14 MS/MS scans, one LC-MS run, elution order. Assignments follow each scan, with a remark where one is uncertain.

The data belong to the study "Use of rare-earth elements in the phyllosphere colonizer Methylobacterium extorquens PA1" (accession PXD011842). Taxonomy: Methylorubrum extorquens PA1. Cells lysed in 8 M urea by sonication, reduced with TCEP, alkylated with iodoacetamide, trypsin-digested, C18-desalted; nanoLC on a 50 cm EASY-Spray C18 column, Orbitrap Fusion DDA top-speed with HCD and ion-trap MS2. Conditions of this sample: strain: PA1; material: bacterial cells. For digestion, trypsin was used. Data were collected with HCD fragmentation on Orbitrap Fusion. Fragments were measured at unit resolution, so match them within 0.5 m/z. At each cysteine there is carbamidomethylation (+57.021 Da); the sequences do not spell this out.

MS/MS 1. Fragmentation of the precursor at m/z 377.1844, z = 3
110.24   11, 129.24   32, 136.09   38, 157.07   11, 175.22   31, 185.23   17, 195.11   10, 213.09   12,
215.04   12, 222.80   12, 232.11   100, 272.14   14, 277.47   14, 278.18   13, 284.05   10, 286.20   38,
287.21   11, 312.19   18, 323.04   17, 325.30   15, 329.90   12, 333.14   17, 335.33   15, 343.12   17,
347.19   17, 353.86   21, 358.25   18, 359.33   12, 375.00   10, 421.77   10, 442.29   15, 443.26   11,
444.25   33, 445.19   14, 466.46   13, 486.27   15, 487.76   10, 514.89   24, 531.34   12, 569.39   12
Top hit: YGHQISPDGR
Confidence: secure
Other possibilities: none found
Annotated peaks: y2 = 232.11 | Y immonium = 136.09 | y4 = 444.25 | y1 = 175.22 | b3 = 358.25 | y3 = 347.19 | y6++ or y9+++ = 323.04 | b4 = 486.27 | y4 isotope = 445.19 | y5 = 531.34 | y4++ = 222.80 | H immonium = 110.24

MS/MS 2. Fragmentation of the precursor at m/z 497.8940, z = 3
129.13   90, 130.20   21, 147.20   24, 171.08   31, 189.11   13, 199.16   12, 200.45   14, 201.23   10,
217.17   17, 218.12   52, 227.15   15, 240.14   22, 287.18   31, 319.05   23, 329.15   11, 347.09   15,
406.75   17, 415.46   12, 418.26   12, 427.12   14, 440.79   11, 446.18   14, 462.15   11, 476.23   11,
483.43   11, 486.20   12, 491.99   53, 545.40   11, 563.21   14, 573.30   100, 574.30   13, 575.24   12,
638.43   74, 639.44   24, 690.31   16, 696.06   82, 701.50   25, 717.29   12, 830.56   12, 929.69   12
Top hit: EAGNMVDLDSDPTK
Confidence: probable
Other possibilities: none found
Annotated peaks: y1-H2O = 129.13 | prec-H2O+++ = 491.99 | y1 = 147.20 | b3-H2O = 240.14 | b8-H2O++ = 406.75 | y8++ = 446.18 | b8 = 830.56 | b7 = 717.29 | b5-NH3 or y9-H2O++ = 486.20

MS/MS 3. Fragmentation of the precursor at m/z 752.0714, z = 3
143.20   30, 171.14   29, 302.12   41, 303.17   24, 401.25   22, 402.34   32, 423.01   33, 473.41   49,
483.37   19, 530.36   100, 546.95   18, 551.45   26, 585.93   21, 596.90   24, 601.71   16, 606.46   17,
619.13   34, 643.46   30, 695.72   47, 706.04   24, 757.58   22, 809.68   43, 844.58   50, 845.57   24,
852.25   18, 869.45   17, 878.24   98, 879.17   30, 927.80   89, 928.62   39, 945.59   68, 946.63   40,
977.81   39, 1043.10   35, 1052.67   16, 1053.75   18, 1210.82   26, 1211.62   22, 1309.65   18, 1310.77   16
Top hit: AVMVVHNETATGVTSNIGAVRK
Confidence: secure
Other possibilities: none found
Annotated peaks: y5 = 530.36 | y17++ = 878.24 | y18++ = 927.80 | y9 = 945.59 | y8 = 844.58 | y4 = 473.41 | y20+++ = 695.72 | y16++ = 809.68 | b3 = 302.12 | y9 isotope = 946.63 | y18+++ = 619.13 | y8++ = 423.01 | y3 = 402.34 | y6 = 643.46 | a2 = 143.20 | b2 = 171.14 | y11++ = 551.45 | b14++ = 706.04 | b12-H2O++ = 596.90 | y8 isotope = 845.57 | b4 = 401.25 | y7 = 757.58 | y17+++ = 585.93 | b13 = 1309.65 | y17-NH3++ or y17-H2O++ = 869.45 | b13 isotope = 1310.77 | b10 = 1052.67 | y12++ = 601.71

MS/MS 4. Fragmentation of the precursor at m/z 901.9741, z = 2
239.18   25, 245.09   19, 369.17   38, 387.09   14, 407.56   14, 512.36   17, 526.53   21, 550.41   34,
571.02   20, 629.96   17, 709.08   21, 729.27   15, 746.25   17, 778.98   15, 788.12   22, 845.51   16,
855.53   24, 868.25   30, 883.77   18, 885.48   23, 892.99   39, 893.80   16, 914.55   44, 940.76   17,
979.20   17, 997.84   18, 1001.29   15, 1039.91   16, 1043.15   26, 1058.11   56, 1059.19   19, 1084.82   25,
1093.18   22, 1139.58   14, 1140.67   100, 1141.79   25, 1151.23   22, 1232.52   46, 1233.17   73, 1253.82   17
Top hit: EVSAYITHGVLSGGAVSR
Confidence: probable
Other possibilities: none found
Annotated peaks: y12 = 1140.67 | prec-H2O++ = 892.99 | b4-H2O = 369.17 | b5 = 550.41 | y12 isotope = 1141.79 | y10-NH3 = 885.48 | y16++ = 788.12 | y14++ = 709.08 | y12++ = 571.02 | y2-NH3 = 245.09 | y8 or b7-H2O = 746.25 | y13 = 1253.82 | y9 = 845.51 | b4 = 387.09

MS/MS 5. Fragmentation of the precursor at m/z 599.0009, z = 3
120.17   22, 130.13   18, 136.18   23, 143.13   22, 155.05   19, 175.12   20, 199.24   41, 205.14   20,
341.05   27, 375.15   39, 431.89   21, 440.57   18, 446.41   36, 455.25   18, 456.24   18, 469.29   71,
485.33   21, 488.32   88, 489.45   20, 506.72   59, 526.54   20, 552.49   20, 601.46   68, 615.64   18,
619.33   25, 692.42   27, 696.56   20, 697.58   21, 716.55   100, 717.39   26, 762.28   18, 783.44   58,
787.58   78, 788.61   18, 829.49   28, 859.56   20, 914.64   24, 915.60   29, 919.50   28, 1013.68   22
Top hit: TVHFIGAGPGAADLITVR
Confidence: secure
Other possibilities: none found
Annotated peaks: y6 = 716.55 | y4 = 488.32 | y7 = 787.58 | b10++ = 469.29 | y5 = 601.46 | y10++ = 506.72 | b8 = 783.44 | y3 = 375.15 | y9 = 915.60 | b10-H2O = 919.50 | y6 isotope = 717.39 | F immonium = 120.17 | b9-H2O++ = 431.89 | b4 = 485.33 | y4 isotope = 489.45 | y11-H2O++ or y16-H2O+++ = 526.54 | y1 = 175.12 | y7 isotope = 788.61

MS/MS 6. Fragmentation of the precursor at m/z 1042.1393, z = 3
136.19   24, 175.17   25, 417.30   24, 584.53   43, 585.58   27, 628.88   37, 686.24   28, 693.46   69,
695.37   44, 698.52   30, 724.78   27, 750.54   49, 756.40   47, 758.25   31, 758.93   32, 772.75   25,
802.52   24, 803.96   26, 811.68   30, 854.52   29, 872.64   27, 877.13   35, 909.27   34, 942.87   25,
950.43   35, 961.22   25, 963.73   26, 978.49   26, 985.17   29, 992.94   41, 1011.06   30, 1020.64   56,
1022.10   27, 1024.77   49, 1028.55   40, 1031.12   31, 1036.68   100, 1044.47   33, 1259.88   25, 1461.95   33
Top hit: YAGWYSVRDEAYYDEAETALGPDGNRR
Confidence: uncertain
Other possibilities: none found
Annotated peaks: y13++ = 693.46 | y12++ = 628.88 | b13-H2O++ = 803.96 | y1 = 175.17 | Y immonium = 136.19

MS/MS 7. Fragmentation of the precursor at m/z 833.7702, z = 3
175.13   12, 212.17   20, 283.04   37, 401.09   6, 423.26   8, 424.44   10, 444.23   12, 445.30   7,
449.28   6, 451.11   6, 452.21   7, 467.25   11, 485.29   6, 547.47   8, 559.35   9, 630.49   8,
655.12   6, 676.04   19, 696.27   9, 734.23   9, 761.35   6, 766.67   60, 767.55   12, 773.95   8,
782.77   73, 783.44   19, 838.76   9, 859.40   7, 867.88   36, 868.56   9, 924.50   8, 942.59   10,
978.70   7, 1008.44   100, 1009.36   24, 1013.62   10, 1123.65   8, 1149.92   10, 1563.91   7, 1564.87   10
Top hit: TTPNAPALGLPTGNAGDLAHADLVGR
Confidence: probable
Other possibilities: none found
Annotated peaks: y21++ = 1008.44 | y16++ = 782.77 | y24+++ or b8 = 766.67 | y18++ = 867.88 | y1 or a2 = 175.13 | y4 = 444.23 | b5-H2O = 467.25 | y15++ or y23+++ = 734.23 | y5 = 559.35 | y22+++ = 696.27 | y8 or y17++ = 838.76 | y11 = 1123.65 | y6 = 630.49 | y16 = 1563.91 | b5 = 485.29 | y13++ = 655.12

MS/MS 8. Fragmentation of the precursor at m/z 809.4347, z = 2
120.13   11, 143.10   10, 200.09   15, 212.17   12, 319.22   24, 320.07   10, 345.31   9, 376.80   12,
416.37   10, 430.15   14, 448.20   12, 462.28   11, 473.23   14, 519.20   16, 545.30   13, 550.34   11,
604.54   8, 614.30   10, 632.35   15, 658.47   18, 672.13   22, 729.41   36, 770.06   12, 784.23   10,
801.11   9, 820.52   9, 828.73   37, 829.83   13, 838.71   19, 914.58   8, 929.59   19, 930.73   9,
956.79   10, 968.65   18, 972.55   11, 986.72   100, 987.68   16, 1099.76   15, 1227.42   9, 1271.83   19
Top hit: AAGFGDIGTVALEAGLR
Confidence: secure
Other possibilities: none found
Annotated peaks: y10 = 986.72 | y8 = 828.73 | y7 = 729.41 | a4 = 319.22 | y9 = 929.59 | y13 = 1271.83 | y10-H2O = 968.65 | y6 = 658.47 | y10 isotope = 987.68 | b6 = 519.20 | b3 = 200.09 | y11 = 1099.76 | b7 = 632.35 | y5 = 545.30 | y8 isotope = 829.83 | y11++ = 550.34 | F immonium = 120.13 | b2 = 143.10 | y4 = 416.37 | b7-H2O = 614.30 | y9 isotope = 930.73 | y3 = 345.31

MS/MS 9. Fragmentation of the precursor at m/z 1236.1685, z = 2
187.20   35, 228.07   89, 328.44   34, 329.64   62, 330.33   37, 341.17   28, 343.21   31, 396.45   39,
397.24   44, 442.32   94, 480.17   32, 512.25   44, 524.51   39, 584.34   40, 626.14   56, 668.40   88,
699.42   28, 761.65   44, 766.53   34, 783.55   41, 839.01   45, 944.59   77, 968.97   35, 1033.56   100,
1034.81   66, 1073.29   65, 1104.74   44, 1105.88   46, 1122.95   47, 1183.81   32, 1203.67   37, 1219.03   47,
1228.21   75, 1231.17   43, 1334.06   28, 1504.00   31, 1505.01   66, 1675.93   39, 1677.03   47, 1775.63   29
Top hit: VQVGEALVGDGNEVAHIDLIIGPR
Confidence: secure
Other possibilities: none found
Annotated peaks: y9 = 1033.56 | y4 = 442.32 | b2 = 228.07 | y6 = 668.40 | y18++ = 944.59 | y21++ = 1073.29 | y22++ = 1122.95 | y16 isotope = 1677.03 | y10 = 1104.74 | y7 = 783.55 | b6 = 584.34 | y16 = 1675.93 | y11 = 1203.67 | y7-NH3 = 766.53 | y14 = 1504.00

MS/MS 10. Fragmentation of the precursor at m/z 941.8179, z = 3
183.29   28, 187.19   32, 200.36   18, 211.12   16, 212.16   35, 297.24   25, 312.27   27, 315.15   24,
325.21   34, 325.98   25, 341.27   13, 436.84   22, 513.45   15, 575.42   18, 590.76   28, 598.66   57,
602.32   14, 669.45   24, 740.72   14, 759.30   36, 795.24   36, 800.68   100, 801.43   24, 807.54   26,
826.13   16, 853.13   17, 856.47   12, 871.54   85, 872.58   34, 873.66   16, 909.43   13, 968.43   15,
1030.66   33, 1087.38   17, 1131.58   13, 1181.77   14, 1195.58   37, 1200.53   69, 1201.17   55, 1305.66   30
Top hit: LLNMLTLAAASDQTGGAPGGLPGGM(ox)PTPAK
Confidence: uncertain
Other possibilities: none found
Annotated peaks: y9 = 871.54 | y13 = 1195.58 | y9 isotope = 872.58 | y15-H2O = 1305.66 | y3-H2O = 297.24 | b6-NH3 = 669.45 | y3 = 315.15 | y5 = 513.45 | b3 = 341.27

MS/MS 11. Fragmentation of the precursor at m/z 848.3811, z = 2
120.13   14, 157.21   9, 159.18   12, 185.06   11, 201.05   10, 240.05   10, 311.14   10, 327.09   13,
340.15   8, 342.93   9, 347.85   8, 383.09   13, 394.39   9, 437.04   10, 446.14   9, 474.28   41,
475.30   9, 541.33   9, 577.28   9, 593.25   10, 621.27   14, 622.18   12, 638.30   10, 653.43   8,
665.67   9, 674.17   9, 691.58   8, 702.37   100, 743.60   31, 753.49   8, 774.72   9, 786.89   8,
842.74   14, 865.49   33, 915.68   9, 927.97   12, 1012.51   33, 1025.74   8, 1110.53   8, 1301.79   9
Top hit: (pyro)-QVPSCEFYPMEAVR
Confidence: probable
Other possibilities: none found
Annotated peaks: y6 = 702.37 | y4 = 474.28 | y7 = 865.49 | y8 = 1012.51 | y12++ = 743.60 | F immonium = 120.13 | y3-H2O = 327.09 | y10 = 1301.79 | y1-H2O = 157.21 | y4 isotope = 475.30

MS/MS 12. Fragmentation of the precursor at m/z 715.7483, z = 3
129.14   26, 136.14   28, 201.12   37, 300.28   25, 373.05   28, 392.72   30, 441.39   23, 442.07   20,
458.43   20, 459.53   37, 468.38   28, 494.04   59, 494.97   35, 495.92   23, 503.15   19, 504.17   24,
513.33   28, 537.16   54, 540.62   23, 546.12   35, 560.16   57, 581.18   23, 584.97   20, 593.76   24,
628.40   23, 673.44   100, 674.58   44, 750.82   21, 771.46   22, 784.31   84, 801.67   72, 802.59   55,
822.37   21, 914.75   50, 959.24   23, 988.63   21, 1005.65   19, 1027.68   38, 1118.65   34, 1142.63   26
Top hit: AKLAEQYNSLLIQITQLAK
Confidence: probable
Other possibilities: none found
Annotated peaks: y6 = 673.44 | y7 = 801.67 | b10++ or y5 = 560.16 | y8 = 914.75 | y6 isotope = 674.58 | y9 = 1027.68 | y4 = 459.53 | b10 = 1118.65 | b5 = 513.33 | Y immonium = 136.14 | y1-H2O = 129.14 | y4-H2O = 441.39 | b9 = 1005.65 | b9++ = 503.15

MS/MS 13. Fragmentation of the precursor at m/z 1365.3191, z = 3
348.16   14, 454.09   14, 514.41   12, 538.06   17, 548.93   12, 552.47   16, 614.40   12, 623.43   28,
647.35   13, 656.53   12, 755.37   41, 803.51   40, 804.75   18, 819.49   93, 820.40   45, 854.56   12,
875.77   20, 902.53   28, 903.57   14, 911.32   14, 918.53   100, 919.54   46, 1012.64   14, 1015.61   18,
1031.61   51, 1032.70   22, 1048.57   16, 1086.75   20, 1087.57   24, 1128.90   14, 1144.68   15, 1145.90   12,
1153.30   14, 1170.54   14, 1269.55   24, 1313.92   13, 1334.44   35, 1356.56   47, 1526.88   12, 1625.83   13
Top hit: TTDVTGVCTLPEGTEMVMPGDNVTMDVVLIVPVAM(ox)EEK
Confidence: uncertain
Other possibilities: none found
Annotated peaks: y8 = 918.53 | y7 = 819.49 | y9 = 1031.61 | y8 isotope = 919.54 | y7 isotope = 820.40 | y5 = 623.43 | b21-H2O++ = 1087.57 | y9 isotope = 1032.70 | y20++ = 1086.75 | b10 = 1048.57 | y4 = 552.47 | y10 = 1144.68

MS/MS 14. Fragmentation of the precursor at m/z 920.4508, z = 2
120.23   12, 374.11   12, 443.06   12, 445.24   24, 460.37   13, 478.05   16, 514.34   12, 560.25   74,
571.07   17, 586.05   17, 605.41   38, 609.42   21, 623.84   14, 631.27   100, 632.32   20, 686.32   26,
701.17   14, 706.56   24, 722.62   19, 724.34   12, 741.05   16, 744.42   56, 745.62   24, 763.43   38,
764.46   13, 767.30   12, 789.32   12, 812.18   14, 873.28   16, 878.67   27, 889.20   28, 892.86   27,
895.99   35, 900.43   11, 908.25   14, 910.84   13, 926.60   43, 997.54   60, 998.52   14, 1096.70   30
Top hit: (pyro)-QDFADALVAYGTPYLGR
Confidence: secure
Other possibilities: none found
Annotated peaks: b6 = 631.27 | b5 = 560.25 | y9 = 997.54 | b7 = 744.42 | y8 = 926.60 | y5 = 605.41 | y7 = 763.43 | y10 = 1096.70 | b4 = 445.24 | y6 = 706.56 | b7 isotope = 745.62 | b6 isotope = 632.32 | y9 isotope = 998.52 | y7 isotope = 764.46 | b3 = 374.11 | F immonium = 120.23